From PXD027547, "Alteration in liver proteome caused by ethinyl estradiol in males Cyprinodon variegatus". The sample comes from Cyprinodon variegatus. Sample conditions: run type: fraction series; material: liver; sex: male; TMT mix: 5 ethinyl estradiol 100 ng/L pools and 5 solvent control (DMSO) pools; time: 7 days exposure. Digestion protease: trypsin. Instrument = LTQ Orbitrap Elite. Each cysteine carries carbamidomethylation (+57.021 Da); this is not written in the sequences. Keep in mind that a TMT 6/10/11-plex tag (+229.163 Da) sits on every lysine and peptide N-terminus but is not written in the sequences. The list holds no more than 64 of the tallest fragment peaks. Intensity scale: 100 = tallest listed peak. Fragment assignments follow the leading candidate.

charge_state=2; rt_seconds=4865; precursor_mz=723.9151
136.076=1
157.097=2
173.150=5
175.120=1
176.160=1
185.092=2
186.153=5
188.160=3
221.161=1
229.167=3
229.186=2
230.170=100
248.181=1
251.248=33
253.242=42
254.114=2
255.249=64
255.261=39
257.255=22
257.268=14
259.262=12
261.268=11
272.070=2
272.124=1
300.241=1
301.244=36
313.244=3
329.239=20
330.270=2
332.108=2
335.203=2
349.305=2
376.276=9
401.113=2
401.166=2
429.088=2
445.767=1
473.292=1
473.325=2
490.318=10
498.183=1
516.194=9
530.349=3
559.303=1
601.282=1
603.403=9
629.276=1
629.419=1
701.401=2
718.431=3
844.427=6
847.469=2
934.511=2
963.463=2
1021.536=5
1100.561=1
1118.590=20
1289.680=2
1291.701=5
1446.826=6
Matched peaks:
ion	m/z
y1 +K	376.276
y2 +N	490.318
y3 +I	603.403
y4 +D	718.431
y5 +E	847.469
y6 +S	934.511
y7 +S	1021.536
y8 +P	1118.590
b1 +V	329.239
b6	844.427
y2-NH3	473.292
y4-NH3	701.401
a1	301.244
prec	1446.826
int. PSS-H2O	254.114
int. PSS	272.124
int. SED	332.108
int. PSSE	401.166
int. PSSED	516.194
int. PSSEDI	629.276
intact tag	230.170
Peptide: VPSSEDINK
ID confidence: firm, 99%
PTMs: only the fixed ones | Precursor error: +1.7 ppm | Cleavages seen: 8 of 8 | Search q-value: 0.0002 | Measured neutral mass: 1445.816 Da | Residues whose order the peaks leave open: none